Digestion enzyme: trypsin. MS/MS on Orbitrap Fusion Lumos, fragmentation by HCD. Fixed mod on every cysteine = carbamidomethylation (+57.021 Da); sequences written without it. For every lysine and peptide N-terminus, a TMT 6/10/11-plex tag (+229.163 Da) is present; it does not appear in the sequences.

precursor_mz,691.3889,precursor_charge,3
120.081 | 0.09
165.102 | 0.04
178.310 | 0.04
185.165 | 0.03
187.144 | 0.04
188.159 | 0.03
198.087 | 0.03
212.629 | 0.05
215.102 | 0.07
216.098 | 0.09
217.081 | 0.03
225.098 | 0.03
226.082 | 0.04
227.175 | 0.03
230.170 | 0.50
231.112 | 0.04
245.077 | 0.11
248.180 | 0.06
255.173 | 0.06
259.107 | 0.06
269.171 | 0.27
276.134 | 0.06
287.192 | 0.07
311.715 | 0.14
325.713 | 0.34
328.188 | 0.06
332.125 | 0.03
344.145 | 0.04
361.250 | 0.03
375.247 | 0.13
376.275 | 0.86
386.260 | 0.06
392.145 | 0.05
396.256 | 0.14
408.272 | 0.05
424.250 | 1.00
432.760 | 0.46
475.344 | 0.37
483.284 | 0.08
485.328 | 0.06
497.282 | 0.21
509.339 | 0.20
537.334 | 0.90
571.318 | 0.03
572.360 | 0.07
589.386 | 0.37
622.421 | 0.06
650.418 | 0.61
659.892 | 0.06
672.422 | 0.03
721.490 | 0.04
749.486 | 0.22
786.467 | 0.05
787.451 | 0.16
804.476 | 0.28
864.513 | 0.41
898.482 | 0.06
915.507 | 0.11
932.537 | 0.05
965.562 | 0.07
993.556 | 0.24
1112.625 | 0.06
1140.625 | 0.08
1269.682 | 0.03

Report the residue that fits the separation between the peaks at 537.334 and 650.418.
The peaks are 113.084 apart, matching leucine or isoleucine (L/I) with residue mass 113.084.

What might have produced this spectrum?
GHILVDEFQNTNVK (high, 99%)

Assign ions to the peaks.
immonium F = 120.081; internal-NT-H2O = 198.087; b(2)(2+) = 212.629; internal-VD = 215.102; internal-NT = 216.098; internal-DE-CO = 217.081; internal-IL = 227.175; intact tag = 230.170; internal-DE = 245.077; b(3)(2+) = 269.171; internal-FQ = 276.134; b(1) = 287.192; b(4)(2+) = 325.713; internal-LVD = 328.188; internal-VDE = 344.145; b(5)(2+) = 375.247; y(1) = 376.275; internal-DEF = 392.145; a(2) = 396.256; b(2) = 424.250; b(6)(2+) = 432.760; y(2) = 475.344; b(7)(2+) = 497.282; a(3) = 509.339; b(3) = 537.334; y(3)-NH3 = 572.360; y(3) = 589.386; a(4) = 622.421; b(4) = 650.418; y(4)-H2O = 672.422; a(5) = 721.490; b(5) = 749.486; y(5)-H2O = 786.467; y(5)-NH3 = 787.451; y(5) = 804.476; b(6) = 864.513; y(6)-NH3 = 915.507; y(6) = 932.537; a(7) = 965.562; b(7) = 993.556; a(8) = 1112.625; b(8) = 1140.625

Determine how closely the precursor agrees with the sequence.
The deviation from the calculated m/z of 691.3895 is -0.9 ppm.

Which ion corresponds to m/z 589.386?
The peak at m/z 589.386 is the ion y(3), which here means the last 3 residues (NVK), charge 1+.

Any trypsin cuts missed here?
No.

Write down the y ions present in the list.
y1, y2, y3, y5 and y6.